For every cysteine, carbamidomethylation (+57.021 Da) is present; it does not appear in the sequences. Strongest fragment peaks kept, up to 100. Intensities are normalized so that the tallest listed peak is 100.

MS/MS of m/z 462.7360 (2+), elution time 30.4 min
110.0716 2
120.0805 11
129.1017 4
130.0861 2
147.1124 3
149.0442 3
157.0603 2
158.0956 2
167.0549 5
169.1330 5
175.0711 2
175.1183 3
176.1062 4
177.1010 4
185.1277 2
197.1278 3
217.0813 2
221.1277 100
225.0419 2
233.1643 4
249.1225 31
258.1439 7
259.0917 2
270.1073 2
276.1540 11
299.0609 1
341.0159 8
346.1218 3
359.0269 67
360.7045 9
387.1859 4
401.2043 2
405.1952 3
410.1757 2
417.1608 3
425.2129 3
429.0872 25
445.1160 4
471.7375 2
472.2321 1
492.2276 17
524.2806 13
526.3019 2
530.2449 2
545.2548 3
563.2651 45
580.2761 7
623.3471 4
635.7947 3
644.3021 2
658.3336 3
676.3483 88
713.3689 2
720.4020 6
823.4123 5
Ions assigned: 147.1124 is y1 +K, 276.1540 is y2 +E, 405.1952 is y3 +E, 492.2276 is y4 +S, 563.2651 is y5 +A, 676.3483 is y6 +I, 823.4123 is y7 +F, 249.1225 is b2 +TF, 129.1017 is y1-H2O, 130.0861 is y1-NH3, 258.1439 is y2-H2O, 387.1859 is y3-H2O, 545.2548 is y5-H2O, 658.3336 is y6-H2O, 221.1277 is a2, 185.1277 is IA internal, 217.0813 is SE internal, 259.0917 is EE internal, 346.1218 is SEE internal, 401.2043 is IASE internal, 417.1608 is ASEE internal, 120.0805 is immonium F
Putative IDs:
1) TFIASEEK | 99%
PTMs: none | Formula: C41H65N9O15 | Monoisotopic mass: 923.4600 Da | Error: -2.8 ppm | Bond coverage: 7 of 7 | Source protein: tRNA (guanine-N(7)-)-methyltransferase non-catalytic subunit WDR4 (WDR4, P57081) | Species: Homo sapiens | Order not shown by the fragments: none

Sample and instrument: Organism(s): Homo sapiens. Fragmentation | HCD.